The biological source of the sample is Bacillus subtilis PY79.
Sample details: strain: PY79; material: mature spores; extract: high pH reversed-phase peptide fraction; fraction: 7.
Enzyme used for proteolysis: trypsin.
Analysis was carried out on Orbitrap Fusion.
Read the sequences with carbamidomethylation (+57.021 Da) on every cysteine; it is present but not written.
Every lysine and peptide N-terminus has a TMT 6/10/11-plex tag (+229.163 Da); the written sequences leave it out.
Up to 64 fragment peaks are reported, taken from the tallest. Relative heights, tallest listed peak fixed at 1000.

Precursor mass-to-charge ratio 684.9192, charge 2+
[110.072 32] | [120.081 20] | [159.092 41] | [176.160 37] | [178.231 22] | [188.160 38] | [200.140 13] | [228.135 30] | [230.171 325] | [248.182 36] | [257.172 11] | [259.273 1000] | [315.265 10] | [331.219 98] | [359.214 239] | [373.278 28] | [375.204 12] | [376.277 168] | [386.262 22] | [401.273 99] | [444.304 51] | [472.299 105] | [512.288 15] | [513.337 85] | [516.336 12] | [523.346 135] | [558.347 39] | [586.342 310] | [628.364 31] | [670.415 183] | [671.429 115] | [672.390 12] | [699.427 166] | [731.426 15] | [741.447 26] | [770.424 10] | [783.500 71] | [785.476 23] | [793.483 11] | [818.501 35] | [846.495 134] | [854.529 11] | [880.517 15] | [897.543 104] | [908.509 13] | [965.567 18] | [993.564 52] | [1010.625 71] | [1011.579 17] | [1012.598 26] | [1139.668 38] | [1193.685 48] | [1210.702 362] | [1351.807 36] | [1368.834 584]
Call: EINIFFK
Probability correct: 0.99
Calculated monoisotopic mass: 1367.8219 Da | Precursor error: +1.4 ppm | Cleavages seen: 6 of 6
Fragment matches:
- y1 +K, 376.277
- y2 +F, 523.346
- y3 +F, 670.415
- y4 +I, 783.500
- y5 +N, 897.543
- y6 +I, 1010.625
- b1 +E, 359.214
- b2 +I, 472.299
- b3 +N, 586.342
- b4 +I, 699.427
- b5 +F, 846.495
- b6 +F, 993.564
- y5-NH3, 880.517
- a1, 331.219
- a2, 444.304
- a3, 558.347
- a4, 671.429
- a5, 818.501
- a6, 965.567
- precursor, 1368.834
- int. NIF, 375.204
- F immonium, 120.081
- whole tag, 230.171